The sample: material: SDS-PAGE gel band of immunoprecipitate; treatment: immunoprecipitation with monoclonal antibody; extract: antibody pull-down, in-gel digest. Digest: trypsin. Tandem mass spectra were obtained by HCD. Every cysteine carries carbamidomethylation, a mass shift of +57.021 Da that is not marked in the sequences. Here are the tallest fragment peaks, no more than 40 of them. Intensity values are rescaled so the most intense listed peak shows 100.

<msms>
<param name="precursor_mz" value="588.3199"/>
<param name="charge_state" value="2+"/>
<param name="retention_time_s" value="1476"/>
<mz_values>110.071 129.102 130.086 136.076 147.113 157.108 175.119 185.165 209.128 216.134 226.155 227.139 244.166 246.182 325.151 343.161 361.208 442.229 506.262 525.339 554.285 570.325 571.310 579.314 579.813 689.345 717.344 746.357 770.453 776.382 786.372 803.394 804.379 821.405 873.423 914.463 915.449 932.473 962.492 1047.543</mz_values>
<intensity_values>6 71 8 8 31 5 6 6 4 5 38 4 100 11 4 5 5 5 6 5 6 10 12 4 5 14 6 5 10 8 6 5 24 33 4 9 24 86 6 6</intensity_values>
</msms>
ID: RPWNYSKPK (99%)
Mods: none
Precursor mass error: +0.4 ppm
Intensity explained: 73%
Cleavages seen: 5 of 8
Protein's organism: Homo sapiens
Residues whose order the peaks leave open: R1-N4
Marked peaks:
244.166: y2
932.473: b7
129.102: y1-18
226.155: y2-18
147.113: y1
804.379: b6
915.449: b7-17
914.463: b7-18
776.382: a6
130.086: y1-17
136.076: Y immonium
717.344: b5
554.285: b4
786.372: b6-18
506.262: b8-18(2+)
216.134: internal SK
579.813: p-18(2+) 13C
579.314: p-18(2+)
227.139: y2-17